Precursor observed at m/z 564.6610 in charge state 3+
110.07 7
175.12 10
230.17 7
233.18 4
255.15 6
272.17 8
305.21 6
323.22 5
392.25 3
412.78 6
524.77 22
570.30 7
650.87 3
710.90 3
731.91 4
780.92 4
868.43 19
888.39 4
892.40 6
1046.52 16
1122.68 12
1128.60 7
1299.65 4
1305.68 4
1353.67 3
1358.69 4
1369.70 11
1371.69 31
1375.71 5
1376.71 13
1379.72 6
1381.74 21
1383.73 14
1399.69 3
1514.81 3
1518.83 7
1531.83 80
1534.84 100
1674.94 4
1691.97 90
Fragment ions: 175.12 y1; 272.17 y2; 570.30 y5; 868.43 y8; 650.87 y9^2; 392.25 b1; 412.78 b2^2; 1122.68 b5; 710.90 b8^2; 255.15 y2-17; 1691.97 precursor; 305.21 whole tag
Best match: (tmtpro)-SK(tmtpro)PSNPSNPR
Confidence in the match: good
Chemical formula: C60[13C]14H124N18[15N]4O22
Precursor mass error: +0.0 ppm
Intensity explained: 30%
Backbone bonds with an ion: 5 of 9
Source protein: Peptidyl-prolyl cis-trans isomerase D (PPID, A0A9F2R5I7)
Protein positions: 8-17
Protein's organism: Python bivittatus
Measured neutral mass: 1690.961 Da
Order taken from the database: P3-N5, P6-N8

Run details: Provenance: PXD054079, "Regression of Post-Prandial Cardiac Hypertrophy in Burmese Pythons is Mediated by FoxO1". The biological source of the sample is Python bivittatus. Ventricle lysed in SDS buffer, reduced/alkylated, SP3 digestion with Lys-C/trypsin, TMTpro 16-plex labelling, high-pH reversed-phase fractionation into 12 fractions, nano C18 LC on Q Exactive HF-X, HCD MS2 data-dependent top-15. The sample: material: heart ventricle tissue; mixed: pooled feeding timepoints (TMT multiplex). Proteins were proteolysed with trypsin. Instrument for these spectra: Q Exactive HF-X. Charge deconvolution was applied to those fragments whose charge was readable.